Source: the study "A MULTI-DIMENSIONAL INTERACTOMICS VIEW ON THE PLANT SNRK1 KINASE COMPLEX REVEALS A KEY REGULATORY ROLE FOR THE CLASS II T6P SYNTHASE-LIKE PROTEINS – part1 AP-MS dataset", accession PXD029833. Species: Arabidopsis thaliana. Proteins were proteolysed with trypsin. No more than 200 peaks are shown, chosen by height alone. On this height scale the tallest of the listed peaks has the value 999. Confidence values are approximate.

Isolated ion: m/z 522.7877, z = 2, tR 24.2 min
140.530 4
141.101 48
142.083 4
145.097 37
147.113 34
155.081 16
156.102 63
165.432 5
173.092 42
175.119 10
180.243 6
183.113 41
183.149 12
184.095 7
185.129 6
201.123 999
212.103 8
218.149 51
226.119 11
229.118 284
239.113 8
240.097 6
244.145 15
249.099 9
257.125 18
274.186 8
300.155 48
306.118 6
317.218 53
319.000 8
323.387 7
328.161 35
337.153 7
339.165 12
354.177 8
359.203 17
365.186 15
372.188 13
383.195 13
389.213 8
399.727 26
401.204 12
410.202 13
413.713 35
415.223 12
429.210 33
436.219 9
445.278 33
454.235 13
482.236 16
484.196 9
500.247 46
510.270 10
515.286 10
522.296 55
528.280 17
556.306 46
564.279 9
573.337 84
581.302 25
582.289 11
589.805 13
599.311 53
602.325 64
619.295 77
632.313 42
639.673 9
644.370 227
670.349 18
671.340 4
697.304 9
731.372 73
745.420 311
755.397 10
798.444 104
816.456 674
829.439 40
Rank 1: DIATAQQVAK
Est. probability: 0.99
Molecular formula: C44H77N13O16
Cleavages seen: 8 of 9
Residues whose order the peaks leave open: D1-I2
Interpreted peaks: AT-28 internal = 145.097; y1 = 147.113; AT-18 internal = 155.081; AT internal = 173.092; IA internal = 185.129; a2 = 201.123; y2 = 218.149; b2 = 229.118; QQ internal = 257.125; b3 = 300.155; y3 = 317.218; AQQ internal = 328.161; ATAQ internal = 372.188; b4-18 = 383.195; y8-18^2 = 399.727; b4 = 401.204; TAQQ internal = 429.210; y4 = 445.278; y5-17 = 556.306; y5 = 573.337; b6-18 = 582.289; y6 = 644.370; y7 = 745.420; y8-18 = 798.444; y8 = 816.456